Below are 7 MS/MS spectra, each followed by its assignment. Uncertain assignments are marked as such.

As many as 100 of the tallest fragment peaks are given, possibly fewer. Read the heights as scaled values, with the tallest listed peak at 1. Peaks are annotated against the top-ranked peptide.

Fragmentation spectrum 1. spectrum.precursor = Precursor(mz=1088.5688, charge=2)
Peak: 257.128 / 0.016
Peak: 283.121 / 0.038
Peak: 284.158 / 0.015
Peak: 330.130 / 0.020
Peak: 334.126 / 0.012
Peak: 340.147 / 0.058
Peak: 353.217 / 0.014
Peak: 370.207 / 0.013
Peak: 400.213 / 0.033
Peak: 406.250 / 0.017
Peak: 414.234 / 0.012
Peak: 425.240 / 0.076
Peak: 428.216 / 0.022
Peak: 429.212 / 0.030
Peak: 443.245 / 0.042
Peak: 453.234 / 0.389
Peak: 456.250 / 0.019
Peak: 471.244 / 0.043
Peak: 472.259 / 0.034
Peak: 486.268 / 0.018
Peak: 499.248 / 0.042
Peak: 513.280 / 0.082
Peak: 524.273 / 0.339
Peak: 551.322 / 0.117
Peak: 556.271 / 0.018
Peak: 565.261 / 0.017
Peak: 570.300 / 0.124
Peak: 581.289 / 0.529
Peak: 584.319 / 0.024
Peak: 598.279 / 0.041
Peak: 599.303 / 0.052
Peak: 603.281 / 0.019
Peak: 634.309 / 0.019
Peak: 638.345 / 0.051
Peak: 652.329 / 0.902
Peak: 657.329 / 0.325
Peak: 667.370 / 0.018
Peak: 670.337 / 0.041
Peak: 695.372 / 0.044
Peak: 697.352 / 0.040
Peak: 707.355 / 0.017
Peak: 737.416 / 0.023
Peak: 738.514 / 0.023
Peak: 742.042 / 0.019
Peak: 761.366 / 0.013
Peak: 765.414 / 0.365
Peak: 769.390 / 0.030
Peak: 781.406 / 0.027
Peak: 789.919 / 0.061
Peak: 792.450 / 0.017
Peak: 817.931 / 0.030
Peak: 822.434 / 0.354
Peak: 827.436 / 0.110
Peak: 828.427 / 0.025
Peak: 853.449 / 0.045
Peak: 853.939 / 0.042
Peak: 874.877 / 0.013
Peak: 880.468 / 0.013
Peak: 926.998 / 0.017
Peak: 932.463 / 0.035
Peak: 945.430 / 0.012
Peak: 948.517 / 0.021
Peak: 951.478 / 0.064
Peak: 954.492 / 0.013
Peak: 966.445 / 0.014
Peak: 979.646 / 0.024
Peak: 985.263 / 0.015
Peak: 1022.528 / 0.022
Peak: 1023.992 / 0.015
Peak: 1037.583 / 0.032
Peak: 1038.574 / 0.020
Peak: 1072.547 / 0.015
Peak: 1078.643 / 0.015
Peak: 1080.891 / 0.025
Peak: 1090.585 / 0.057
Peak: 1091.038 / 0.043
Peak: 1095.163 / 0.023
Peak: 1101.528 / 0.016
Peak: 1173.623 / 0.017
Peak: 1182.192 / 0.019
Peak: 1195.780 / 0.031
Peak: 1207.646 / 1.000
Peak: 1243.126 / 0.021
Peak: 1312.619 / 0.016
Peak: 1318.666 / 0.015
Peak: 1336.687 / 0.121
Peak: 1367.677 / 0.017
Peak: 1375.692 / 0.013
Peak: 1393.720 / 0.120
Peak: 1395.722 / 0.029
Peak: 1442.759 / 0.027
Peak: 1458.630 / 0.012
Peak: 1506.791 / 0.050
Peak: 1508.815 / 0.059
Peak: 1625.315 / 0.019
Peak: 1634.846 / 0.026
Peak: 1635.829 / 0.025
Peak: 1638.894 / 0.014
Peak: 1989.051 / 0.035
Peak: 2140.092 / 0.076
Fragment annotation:
652.329	b6
765.414	b7
634.309	y5-H2O
1506.791	y12-H2O
1393.720	b12-H2O
Proposed sequence: GTVHEKLKWAFNLYDINK
Posterior probability: 0.30
Lower-ranked matches: VNNLPENLTTLVWFRGM[Oxidation]R (0.15)
Different peptides fit this precursor.

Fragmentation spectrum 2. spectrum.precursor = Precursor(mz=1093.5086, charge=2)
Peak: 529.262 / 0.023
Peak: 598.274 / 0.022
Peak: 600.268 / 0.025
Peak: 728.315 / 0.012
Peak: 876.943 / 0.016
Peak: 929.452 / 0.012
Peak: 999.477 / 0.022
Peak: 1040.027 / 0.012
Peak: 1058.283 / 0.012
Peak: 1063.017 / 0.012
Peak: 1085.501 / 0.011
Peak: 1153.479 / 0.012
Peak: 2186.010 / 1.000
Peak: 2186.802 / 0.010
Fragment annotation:
728.315	y6
999.477	y9
529.262	b5
598.274	b6-H2O
2186.010	parent
Proposed sequence: SELQASLEEAEASLEHEEGK
Posterior probability: 0.60

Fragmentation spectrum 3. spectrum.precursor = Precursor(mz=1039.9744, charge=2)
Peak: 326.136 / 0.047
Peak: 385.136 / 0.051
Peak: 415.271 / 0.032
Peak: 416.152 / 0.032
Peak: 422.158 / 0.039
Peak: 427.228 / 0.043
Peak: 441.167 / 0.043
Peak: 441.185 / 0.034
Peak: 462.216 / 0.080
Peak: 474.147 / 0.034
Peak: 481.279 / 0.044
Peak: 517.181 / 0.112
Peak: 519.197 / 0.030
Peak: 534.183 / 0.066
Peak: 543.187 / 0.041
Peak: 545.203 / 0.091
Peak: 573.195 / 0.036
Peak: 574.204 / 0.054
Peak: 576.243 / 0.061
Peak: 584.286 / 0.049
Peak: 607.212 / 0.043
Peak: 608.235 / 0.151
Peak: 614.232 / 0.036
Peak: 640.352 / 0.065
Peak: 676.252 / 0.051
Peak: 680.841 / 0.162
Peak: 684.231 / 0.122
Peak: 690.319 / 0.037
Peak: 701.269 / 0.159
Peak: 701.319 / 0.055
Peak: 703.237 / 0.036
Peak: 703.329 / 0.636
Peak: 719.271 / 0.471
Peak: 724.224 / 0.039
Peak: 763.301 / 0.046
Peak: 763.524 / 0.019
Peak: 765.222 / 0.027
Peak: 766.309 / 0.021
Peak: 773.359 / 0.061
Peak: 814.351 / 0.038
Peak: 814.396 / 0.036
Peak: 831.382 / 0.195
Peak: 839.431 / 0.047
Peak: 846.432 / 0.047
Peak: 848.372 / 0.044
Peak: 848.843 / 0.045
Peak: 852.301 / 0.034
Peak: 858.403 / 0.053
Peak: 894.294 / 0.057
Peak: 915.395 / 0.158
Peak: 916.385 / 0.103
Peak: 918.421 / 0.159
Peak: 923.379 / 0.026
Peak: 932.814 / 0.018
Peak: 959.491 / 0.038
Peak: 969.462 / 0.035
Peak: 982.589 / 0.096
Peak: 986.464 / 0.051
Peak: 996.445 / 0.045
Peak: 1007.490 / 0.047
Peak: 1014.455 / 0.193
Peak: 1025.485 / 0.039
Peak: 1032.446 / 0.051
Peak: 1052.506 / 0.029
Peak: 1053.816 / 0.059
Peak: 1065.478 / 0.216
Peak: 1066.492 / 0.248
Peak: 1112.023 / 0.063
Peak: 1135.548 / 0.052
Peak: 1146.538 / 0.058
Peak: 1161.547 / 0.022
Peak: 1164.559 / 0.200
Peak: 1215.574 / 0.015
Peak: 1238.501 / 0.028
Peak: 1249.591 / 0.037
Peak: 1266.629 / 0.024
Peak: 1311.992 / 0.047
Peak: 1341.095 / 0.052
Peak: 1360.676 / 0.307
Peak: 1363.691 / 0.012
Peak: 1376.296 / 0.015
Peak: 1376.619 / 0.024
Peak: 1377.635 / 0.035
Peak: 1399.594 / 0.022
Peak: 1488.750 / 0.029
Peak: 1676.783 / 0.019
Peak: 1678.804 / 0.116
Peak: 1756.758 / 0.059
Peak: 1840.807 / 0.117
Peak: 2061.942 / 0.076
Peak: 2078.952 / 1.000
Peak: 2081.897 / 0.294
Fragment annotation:
462.216	y4
703.329	y7
831.382	y8
918.421	y9
1065.478	y10
1164.559	y11
1360.676	y13
680.841	y13++
1488.750	y14
1676.783	y16
534.183	b5
719.271	b7
915.395	b9
1014.455	b10
1161.547	b11
1376.619	b13
814.351	y8-NH3
1146.538	y11-H2O
385.136	b4-H2O
573.195	b6-H2O
701.269	b7-H2O
996.445	b10-H2O
986.464	a10
Proposed sequence: EASDMGQPVVFSQPGSDEAK
Posterior probability: 0.99
Modifications: none

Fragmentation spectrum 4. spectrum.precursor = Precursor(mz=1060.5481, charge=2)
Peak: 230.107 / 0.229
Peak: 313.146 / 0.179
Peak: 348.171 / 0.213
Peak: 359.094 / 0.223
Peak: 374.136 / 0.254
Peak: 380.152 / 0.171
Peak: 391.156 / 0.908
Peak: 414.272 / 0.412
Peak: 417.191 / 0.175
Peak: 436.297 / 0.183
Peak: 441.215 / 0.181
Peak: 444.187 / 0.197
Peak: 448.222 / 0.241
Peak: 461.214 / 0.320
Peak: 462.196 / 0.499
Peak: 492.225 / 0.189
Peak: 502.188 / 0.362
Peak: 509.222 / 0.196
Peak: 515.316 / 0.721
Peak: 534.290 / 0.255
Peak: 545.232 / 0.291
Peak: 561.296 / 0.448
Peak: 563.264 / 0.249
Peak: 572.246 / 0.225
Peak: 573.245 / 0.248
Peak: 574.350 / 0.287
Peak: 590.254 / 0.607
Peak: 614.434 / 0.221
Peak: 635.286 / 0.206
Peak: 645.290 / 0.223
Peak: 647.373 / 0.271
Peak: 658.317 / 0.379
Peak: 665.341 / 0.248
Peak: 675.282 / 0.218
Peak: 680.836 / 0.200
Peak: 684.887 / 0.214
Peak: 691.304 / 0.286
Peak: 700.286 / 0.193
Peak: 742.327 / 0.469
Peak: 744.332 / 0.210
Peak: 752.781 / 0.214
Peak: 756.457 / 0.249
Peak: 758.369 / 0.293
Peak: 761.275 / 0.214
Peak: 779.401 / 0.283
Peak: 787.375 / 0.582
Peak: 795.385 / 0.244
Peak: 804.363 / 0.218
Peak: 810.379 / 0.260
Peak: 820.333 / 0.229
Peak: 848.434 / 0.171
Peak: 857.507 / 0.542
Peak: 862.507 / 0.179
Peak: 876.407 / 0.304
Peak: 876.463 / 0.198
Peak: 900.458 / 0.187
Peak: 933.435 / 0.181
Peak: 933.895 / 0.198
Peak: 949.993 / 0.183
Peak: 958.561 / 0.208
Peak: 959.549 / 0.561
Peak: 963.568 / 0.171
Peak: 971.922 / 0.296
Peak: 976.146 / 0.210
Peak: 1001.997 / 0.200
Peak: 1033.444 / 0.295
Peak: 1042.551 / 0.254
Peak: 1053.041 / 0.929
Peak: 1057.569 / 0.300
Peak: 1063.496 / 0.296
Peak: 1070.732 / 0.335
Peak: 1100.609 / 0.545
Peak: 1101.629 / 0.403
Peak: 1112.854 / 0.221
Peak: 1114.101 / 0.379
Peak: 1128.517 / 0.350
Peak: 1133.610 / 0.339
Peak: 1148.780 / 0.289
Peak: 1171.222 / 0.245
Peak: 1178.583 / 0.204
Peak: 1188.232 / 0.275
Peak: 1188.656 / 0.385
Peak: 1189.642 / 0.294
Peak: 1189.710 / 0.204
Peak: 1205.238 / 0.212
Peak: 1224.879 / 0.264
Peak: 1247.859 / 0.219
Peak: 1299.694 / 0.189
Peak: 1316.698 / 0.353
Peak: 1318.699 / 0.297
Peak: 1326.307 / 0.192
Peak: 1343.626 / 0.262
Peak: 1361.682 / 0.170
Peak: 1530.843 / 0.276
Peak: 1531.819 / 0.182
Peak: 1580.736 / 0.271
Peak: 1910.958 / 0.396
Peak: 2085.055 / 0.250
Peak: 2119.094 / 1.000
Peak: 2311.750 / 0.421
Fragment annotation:
414.272	y4
515.316	y5
756.457	y7
857.507	y8
958.561	y9
1188.656	y11
1316.698	y12
1530.843	y14
391.156	b3
462.196	b4
590.254	b5
691.304	b6
1299.694	y12-NH3
374.136	b3-NH3
444.187	b4-H2O
572.246	b5-H2O
461.214	int NFAQ
Proposed sequence: ENFAQTLQETTTQLTGPLK
Posterior probability: 0.99
Modifications: none

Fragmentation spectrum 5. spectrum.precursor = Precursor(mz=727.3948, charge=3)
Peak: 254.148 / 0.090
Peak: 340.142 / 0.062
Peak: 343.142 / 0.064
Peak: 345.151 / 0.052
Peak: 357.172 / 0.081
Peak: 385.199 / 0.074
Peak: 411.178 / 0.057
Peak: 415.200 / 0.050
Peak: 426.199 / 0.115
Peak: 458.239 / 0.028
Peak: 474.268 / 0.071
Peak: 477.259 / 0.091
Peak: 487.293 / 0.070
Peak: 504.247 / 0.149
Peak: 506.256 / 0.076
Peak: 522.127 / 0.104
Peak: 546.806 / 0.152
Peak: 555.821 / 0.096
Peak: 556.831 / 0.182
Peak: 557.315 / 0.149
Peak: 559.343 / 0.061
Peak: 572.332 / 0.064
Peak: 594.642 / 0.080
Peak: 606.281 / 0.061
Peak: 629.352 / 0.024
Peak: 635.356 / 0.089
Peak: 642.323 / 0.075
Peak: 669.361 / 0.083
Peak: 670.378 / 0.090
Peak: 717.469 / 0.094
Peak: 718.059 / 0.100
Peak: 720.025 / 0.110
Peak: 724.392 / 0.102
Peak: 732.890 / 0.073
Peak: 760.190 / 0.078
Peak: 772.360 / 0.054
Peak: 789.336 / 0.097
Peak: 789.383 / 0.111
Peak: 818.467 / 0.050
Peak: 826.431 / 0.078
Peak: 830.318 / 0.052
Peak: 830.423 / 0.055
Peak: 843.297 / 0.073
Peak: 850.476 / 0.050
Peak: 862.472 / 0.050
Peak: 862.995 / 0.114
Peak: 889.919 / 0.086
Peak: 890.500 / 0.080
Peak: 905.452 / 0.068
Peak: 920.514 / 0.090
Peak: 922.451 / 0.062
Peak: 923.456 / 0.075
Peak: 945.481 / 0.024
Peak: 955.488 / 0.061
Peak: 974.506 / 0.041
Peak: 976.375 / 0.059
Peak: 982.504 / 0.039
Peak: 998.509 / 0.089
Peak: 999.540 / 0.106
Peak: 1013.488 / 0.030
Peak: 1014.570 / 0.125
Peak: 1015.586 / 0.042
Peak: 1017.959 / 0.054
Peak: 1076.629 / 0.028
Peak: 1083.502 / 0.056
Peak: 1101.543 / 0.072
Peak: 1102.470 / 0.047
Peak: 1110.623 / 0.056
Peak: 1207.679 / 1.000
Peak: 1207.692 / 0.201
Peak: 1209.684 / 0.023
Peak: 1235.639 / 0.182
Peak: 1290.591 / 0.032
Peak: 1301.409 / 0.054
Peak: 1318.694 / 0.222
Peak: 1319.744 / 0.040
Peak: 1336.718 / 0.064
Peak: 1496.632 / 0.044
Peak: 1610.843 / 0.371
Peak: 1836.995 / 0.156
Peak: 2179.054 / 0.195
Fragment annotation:
1110.623	y10
555.821	y10++
1207.679	y11
1336.718	y12
732.890	y13++
504.247	b5
546.806	y10-H2O++
1318.694	y12-H2O
254.148	b3-H2O
955.488	b9-H2O
357.172	int VQE
Proposed sequence: ALSMTLVQEPPPVSTVVHFK
Posterior probability: 0.90
Modifications: none

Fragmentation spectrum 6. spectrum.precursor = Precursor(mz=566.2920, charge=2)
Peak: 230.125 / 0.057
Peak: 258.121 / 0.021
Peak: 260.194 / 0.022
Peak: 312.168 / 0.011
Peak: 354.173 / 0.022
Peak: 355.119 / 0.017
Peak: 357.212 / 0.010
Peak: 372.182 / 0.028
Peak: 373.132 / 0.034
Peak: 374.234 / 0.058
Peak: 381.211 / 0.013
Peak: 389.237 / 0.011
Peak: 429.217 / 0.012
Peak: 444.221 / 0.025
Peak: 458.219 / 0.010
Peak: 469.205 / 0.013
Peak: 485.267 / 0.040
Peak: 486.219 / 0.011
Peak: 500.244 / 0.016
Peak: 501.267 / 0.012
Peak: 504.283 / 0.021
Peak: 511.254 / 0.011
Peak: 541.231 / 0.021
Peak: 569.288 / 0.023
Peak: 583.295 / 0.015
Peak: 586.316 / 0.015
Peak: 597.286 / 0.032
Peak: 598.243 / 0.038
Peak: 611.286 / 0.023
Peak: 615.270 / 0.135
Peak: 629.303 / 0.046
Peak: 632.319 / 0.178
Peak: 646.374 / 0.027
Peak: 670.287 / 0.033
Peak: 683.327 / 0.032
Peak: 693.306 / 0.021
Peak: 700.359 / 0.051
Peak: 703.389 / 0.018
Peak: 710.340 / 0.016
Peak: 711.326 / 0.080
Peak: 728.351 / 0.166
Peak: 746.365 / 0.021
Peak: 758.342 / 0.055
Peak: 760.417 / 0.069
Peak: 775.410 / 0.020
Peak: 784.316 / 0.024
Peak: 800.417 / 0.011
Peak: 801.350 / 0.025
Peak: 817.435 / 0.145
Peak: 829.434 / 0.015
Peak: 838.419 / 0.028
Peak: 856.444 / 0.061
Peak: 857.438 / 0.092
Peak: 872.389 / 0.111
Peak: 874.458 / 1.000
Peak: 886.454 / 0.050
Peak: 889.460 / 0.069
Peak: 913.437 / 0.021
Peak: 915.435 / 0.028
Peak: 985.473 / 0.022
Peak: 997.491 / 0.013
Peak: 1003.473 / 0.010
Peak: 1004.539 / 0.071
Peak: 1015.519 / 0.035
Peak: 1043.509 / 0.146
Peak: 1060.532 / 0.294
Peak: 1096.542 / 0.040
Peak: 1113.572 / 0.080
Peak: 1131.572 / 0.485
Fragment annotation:
260.194	y2
374.234	y3
632.319	y5
760.417	y6
817.435	y7
874.458	y8
1060.532	y9
258.121	b2
629.303	b6
758.342	b7
872.389	b8
985.473	b9
357.212	y3-NH3
485.267	y4-H2O
800.417	y7-NH3
856.444	y8-H2O
857.438	y8-NH3
429.217	y8-NH3++
1043.509	y9-NH3
611.286	b6-H2O
230.125	a2
1131.572	parent
355.119	int EEN-H2O
373.132	int EEN
486.219	int EENL
Proposed sequence: AWGGKEENLK
Posterior probability: 0.99
Modifications: none

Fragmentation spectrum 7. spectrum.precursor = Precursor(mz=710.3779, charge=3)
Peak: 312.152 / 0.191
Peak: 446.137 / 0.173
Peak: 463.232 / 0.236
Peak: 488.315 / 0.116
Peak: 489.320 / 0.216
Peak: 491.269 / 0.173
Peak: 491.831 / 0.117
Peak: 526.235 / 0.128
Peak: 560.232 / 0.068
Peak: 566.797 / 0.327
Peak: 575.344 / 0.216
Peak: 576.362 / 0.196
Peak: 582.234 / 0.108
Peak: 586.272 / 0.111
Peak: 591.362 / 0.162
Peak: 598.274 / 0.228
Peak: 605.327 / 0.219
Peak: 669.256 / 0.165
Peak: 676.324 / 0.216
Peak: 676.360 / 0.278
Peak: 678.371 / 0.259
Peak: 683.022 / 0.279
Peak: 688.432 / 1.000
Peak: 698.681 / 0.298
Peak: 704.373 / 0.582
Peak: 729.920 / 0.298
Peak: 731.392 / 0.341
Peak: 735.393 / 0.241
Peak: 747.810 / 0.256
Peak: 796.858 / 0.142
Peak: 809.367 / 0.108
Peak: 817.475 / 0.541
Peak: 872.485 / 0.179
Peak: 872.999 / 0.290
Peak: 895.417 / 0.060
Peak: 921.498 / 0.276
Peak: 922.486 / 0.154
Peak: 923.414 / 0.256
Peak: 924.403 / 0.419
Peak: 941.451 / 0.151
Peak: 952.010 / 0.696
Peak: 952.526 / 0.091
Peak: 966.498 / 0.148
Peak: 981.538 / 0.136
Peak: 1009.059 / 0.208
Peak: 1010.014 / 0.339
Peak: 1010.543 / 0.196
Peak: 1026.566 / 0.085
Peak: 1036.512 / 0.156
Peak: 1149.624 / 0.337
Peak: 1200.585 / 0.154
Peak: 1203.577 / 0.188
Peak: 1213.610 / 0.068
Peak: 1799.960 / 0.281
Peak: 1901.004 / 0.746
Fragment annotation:
488.315	y4
575.344	y5
688.432	y6
817.475	y7
1799.960	y16
1901.004	y17
923.414	b9
1036.512	b10
312.152	b3-H2O
895.417	a9
704.373	parent-H2O+++
Proposed sequence: LDTGGDNHLLLYELSSIIR
Posterior probability: 0.90
Modifications: none

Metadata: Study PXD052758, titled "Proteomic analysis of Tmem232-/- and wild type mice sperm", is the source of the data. Species sampled: Mus musculus. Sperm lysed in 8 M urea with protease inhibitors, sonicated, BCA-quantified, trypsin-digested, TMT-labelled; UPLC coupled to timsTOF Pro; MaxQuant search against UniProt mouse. The proteins were cleaved with trypsin. Recorded on timsTOF Pro. The software merged each recognised isotope cluster into one peak at charge 1.